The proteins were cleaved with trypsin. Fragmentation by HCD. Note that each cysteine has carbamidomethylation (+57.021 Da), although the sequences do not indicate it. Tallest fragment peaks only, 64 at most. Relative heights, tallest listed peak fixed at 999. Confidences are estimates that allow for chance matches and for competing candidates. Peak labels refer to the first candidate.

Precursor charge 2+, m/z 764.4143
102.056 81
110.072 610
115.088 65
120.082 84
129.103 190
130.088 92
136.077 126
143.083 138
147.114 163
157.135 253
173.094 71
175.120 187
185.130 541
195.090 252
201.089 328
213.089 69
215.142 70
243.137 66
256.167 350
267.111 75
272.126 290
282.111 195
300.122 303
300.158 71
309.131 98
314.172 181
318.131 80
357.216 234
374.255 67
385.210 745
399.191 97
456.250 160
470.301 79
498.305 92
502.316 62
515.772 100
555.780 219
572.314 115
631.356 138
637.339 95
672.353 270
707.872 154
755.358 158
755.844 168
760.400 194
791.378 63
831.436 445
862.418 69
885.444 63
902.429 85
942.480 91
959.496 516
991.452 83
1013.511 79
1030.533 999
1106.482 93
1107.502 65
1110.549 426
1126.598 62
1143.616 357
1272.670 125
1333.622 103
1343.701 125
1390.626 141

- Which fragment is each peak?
  - 1030.533: y9+
- 385.210: b4+
- 185.130: b2+
- 959.496: y8+
- 831.436: y7+
- 1143.616: y10+
- 256.167: b3+
- 201.089: int. AE
- 272.126: int. AAE
- 672.353: y12++
- 157.135: a2+
- 357.216: a4+
- 760.400: y6+
- 129.103: y1-H2O+
- 314.172: int. AEI
- 147.114: y1+
- 707.872: y13++
- 143.083: int. AA
- 631.356: y5+
- 1272.670: y11+
- 1343.701: y12+
- 572.314: y10++
- 515.772: y9++
- 130.088: y1-NH3+
- 102.056: immonium E
- 1013.511: y9-NH3+
- 173.094: int. AE-CO
- 215.142: int. EI-CO
- 374.255: y3+
- 243.137: int. EI
- 115.088: int. AA-CO
- 502.316: y4+
- 1126.598: y10-NH3+

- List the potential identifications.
  IAAEIAQAEEQARK [99%]

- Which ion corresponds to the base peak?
  m/z 1030.533: y9+, the last 9 residues (AQAEEQARK), charge 1+.

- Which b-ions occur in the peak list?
  b2, b3 and b4.

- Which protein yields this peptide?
  SWI/SNF-related matrix-associated actin-dependent regulator of chromatin subfamily E member 1 (SMARCE1, Q969G3), residues 285 to 298.

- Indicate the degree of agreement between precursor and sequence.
  The error is +5.7 ppm, given a calculated m/z of 764.4099.